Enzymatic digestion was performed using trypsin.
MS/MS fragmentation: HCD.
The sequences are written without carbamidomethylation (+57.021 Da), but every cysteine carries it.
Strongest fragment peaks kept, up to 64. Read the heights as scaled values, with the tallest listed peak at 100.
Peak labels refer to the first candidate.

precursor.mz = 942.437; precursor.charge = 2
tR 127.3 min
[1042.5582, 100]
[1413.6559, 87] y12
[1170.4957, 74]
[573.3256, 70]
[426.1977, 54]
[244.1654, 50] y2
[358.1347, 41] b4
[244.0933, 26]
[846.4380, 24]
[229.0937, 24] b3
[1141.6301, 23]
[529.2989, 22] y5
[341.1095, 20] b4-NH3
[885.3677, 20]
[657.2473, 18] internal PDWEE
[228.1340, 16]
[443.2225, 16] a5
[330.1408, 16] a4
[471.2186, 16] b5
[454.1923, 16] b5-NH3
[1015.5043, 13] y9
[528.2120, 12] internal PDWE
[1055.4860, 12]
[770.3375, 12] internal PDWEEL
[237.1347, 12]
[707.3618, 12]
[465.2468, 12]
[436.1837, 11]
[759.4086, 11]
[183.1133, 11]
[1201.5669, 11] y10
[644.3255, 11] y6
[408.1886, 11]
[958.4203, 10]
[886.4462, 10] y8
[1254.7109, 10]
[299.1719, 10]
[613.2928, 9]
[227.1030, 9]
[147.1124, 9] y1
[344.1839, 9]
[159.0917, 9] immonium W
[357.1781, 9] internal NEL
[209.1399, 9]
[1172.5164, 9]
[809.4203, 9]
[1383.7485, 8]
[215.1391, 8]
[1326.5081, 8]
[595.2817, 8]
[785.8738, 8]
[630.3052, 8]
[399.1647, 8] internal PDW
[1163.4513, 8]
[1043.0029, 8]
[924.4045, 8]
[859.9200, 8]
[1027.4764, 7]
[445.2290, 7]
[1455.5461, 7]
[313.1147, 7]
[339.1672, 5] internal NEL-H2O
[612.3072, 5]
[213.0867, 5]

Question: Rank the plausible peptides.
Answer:
1. GGNELPDWEELDGLDPK	99%
Another precursor seems to contribute: LNATTELVPVSWPEISK, 2+, precursor 942.51. Ions: b2 (228.1340), b3 (299.1719), y5 (573.3256), b6 (630.3052), y7 (846.4380), y9 (1042.5582), y10 (1141.6301), y11 (1254.7109), y12 (1383.7485)